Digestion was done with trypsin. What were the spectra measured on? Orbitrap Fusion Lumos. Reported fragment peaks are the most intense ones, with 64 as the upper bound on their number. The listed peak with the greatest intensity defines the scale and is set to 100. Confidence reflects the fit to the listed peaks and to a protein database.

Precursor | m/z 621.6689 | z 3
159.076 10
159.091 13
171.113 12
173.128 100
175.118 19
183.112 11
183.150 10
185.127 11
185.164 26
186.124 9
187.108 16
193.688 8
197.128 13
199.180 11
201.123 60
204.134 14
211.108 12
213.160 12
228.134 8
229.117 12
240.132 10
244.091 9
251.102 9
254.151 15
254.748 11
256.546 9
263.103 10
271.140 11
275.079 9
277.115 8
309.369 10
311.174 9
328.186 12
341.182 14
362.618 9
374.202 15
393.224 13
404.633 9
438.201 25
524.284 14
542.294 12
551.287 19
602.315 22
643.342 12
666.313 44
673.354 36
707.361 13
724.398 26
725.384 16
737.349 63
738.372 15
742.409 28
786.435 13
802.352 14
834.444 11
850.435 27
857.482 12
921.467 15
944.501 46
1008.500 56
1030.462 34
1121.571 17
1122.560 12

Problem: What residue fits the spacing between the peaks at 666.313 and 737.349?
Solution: Observed difference: 71.036. Matching residue: alanine (A). Residue mass: 71.037.

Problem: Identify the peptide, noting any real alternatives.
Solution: SLSALGNVISALADLSM(ox)GK (confidence 0.99)

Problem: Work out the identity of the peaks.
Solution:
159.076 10 internal-SA
159.091 13 ?
171.113 12 internal-LG
173.128 100 a2
175.118 19 ?
183.112 11 b2-18
183.150 10 ?
185.127 11 internal-AL
185.164 26 internal-VI-28
186.124 9 y2-18
187.108 16 y2-17
193.688 8 ?
197.128 13 ?
199.180 11 ?
201.123 60 b2
204.134 14 y2
211.108 12 ?
213.160 12 internal-VI
228.134 8 ?
229.117 12 internal-DL
240.132 10 ?
244.091 9 ?
251.102 9 ?
254.151 15 ?
254.748 11 ?
256.546 9 ?
263.103 10 ?
271.140 11 internal-GNV
275.079 9 ?
277.115 8 ?
309.369 10 ?
311.174 9 ?
328.186 12 ?
341.182 14 b4-18
362.618 9 ?
374.202 15 y4-64
393.224 13 ?
404.633 9 ?
438.201 25 y4
524.284 14 ?
542.294 12 ?
551.287 19 y5
602.315 22 y12-17^2
643.342 12 b7
666.313 44 y6
673.354 36 y7-64
707.361 13 ?
724.398 26 b8-18
725.384 16 b8-17
737.349 63 y7
738.372 15 ?
742.409 28 b8
786.435 13 y8-64
802.352 14 ?
834.444 11 ?
850.435 27 y8
857.482 12 ?
921.467 15 y9
944.501 46 y10-64
1008.500 56 y10
1030.462 34 ?
1121.571 17 ?
1122.560 12 ?

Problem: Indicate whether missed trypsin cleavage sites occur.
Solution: Missed sites: 0.